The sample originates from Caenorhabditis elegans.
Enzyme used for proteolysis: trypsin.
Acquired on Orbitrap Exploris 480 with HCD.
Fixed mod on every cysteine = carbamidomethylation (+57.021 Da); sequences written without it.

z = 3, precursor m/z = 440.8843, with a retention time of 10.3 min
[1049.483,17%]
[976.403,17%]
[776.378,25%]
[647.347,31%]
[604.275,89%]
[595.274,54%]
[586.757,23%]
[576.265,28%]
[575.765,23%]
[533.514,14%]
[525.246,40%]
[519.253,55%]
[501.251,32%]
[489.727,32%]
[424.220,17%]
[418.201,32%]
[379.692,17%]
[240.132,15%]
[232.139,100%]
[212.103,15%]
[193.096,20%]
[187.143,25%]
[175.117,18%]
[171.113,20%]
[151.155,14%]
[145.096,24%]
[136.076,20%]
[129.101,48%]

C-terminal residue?
R (arginine).

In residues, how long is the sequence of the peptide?
A total of 13 residues.

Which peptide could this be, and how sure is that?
{"LGTASDEKTADGR": "99%"}

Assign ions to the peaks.
b2 = 171.11, y1 = 175.12, y2 = 232.14, y7-H2O++ = 379.69, y4 = 418.20, y9++ = 489.73, y5-H2O = 501.25, y5 = 519.25, y10++ = 525.25, y11++ = 575.77, y11++ M+1 = 576.27, y12-H2O++ = 595.27, y12++ = 604.28, y6 = 647.35, y7 = 776.38, y10 = 1049.48

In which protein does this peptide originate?
Fatty acid-binding protein homolog 9 (lbp-9, Q965W1), residues 84 to 96.

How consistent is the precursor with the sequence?
Calc. m/z 440.8845, error -0.5 ppm.